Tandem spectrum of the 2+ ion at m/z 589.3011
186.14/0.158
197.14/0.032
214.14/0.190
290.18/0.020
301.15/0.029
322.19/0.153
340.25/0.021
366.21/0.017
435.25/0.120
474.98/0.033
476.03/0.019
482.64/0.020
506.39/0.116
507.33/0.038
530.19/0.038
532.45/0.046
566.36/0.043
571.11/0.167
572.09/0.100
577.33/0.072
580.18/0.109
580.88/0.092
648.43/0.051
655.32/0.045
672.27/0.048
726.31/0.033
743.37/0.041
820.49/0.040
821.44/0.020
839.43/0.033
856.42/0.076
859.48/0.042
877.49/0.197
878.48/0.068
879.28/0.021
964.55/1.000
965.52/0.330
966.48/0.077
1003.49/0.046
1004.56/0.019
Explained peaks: 322.19 y2+, 435.25 y3+, 506.39 y4+, 577.33 y5+, 648.43 y6+, 820.49 y7+, 877.49 y8+, 964.55 y9+, 532.45 y10++, 214.14 b2+, 301.15 b3+, 530.19 b5+, 672.27 b7+, 743.37 b8+, 856.42 b9+, 1003.49 b10+, 859.48 y8-H2O+, 197.14 b2-NH3+, 340.25 b4-H2O+, 655.32 b7-NH3+, 726.31 b8-NH3+, 839.43 b9-NH3+, 186.14 a2+, 580.18 prec-H2O++, 507.33 y4+ iso1, 821.44 y7+ iso1, 878.48 y8+ iso1, 965.52 y9+ iso1, 1004.56 b10+ iso1
Possible peptides:
  NVSGD(cam)AAALFR | 90%
Modifications: carbamidomethylation on D5
Elemental formula: C50H80N16O17
Monoisotopic mass: 1176.5887 Da
Share of listed intensity explained: 84%
Backbone bonds with an ion: 10 of 10
Protein match: SWI/SNF complex subunit SWI3 (SWI3, P32591)
Residues whose order the peaks leave open: none

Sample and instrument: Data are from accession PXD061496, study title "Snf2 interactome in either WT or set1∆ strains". Sample source (organism): Saccharomyces cerevisiae. Sample conditions: material: Snf2-GFP affinity purification; extract: GFP nanobody pull-down, in-gel trypsin digest. Digestion of the proteins employed trypsin. Recorded on Orbitrap Fusion. MS2 resolution: low (0.5 m/z tolerance).